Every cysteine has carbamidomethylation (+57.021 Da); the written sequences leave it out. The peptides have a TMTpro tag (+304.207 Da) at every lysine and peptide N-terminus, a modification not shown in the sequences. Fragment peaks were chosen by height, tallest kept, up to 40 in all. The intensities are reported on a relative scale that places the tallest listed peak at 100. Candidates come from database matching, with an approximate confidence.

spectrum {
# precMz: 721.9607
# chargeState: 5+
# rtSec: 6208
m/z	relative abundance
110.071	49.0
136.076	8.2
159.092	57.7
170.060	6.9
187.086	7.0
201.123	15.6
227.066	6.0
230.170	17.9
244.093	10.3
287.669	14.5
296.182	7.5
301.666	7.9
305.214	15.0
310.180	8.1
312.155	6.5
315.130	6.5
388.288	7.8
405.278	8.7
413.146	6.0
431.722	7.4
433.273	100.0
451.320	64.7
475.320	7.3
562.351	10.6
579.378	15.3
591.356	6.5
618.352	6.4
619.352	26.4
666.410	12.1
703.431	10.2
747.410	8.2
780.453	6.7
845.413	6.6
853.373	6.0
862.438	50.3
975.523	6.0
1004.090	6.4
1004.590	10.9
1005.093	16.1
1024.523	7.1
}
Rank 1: QWQDLQGEIEAHTDVYHNLDENSQK [0.90]
Molecular formula: C144[13C]14H239N39[15N]4O53
Calculated mass: 3604.7679 Da
Mass error: -0.2 ppm
Cleavages seen: 10 of 24
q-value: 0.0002
Source protein: Dystrophin (DMD, P11532)
Position in protein: 2737-2761
Taxon: Homo sapiens
Measured neutral mass: 3604.767 Da
Order not fixed by the main ion series: Q6-L19, D20-E21
Annotation:
  110.071 immonium H
  136.076 immonium Y
  159.092 immonium W
  244.093 int. QD
  305.214 cleaved tag
  315.130 int. QGE
  405.278 a1
  433.273 b1
  451.320 y1
  562.351 y2-NH3
  579.378 y2
  591.356 a2
  619.352 b2
  666.410 y3
  747.410 b3
  780.453 y4
  845.413 b4-NH3
  862.438 b4
  975.523 b5
  1024.523 y6

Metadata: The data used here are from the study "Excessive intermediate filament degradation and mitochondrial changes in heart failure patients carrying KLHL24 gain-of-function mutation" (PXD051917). Sampled organism(s): Homo sapiens. Protein digestion was performed with trypsin. Which instrument and fragmentation? Orbitrap Exploris 480 and HCD.